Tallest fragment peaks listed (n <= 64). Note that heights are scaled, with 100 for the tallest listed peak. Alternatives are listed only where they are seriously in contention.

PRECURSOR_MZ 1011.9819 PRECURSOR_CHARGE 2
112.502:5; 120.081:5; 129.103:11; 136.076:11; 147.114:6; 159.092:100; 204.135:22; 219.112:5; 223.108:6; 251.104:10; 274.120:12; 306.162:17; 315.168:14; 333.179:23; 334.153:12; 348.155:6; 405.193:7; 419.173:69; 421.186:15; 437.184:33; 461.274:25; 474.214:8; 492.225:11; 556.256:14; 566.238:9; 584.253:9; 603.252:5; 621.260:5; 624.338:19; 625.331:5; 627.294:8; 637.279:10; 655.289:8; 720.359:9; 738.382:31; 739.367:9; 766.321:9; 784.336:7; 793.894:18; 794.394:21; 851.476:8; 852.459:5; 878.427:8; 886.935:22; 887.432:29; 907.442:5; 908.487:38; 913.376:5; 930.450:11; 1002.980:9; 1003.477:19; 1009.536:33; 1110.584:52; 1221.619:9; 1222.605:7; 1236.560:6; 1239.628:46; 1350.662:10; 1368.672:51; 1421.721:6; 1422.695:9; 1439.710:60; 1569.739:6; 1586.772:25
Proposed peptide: YSWFAEETTGLNYKEGK (0.99)
Formula: C93H131N21O30; Error: +6.0 ppm; Explained intensity: 91%; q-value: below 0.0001; Taxon: Nitratidesulfovibrio vulgaris; Measured neutral mass: 2021.949 Da; Residues whose order the peaks leave open: G10-L11
Assignments: 159.092 [imm W]; 419.173 [b3-H2O]; 1439.710 [y13]; 1110.584 [y10]; 1368.672 [y12]; 1239.628 [y11]; 908.487 [y8]; 437.184 [b3]; 1009.536 [y9]; 738.382 [y6]; 887.432 [y15++ isotope]; 461.274 [y4]; 1586.772 [y14]; 333.179 [y3]; 204.135 [y2]; 886.935 [y15++]; 794.394 [y14++ isotope]; 624.338 [y5]; 1003.477 [prec-NH3++]; 793.894 [y14++]; 421.186 [SWF internal]; 556.256 [a4]; 315.168 [y3-H2O]; 274.120 [SW internal]; 136.076 [imm Y]; 930.450 [y16++]; 492.225 [SWFA internal]; 129.103 [y1-H2O]; 251.104 [b2]; 637.279 [b5-H2O]; 1350.662 [y12-H2O]; 1422.695 [y13-NH3]; 720.359 [y13++]; 1221.619 [y11-H2O]; 1002.980 [prec-H2O++]; 584.253 [b4]; 566.238 [b4-H2O]; 766.321 [b6-H2O]; 878.427 [y15-NH3++]; 655.289 [b5]; 627.294 [a5]; 1222.605 [y11-NH3]; 784.336 [b6]; 405.193 [WFA internal]; 223.108 [a2]; 1569.739 [y14-NH3]; 147.114 [y1]; 348.155 [FAE internal]; 913.376 [b7]; 219.112 [FA internal]; 120.081 [imm F]

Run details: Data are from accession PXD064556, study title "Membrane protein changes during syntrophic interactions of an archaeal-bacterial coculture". The study's record names Nitratidesulfovibrio vulgaris str. Hildenborough and Methanococcus maripaludis S2. Sample conditions: material: whole cells; medium: CCMA medium, anaerobic, 37 °C; time: stationary phase. The proteins were cleaved with trypsin. Acquired on Orbitrap Exploris 480 with HCD.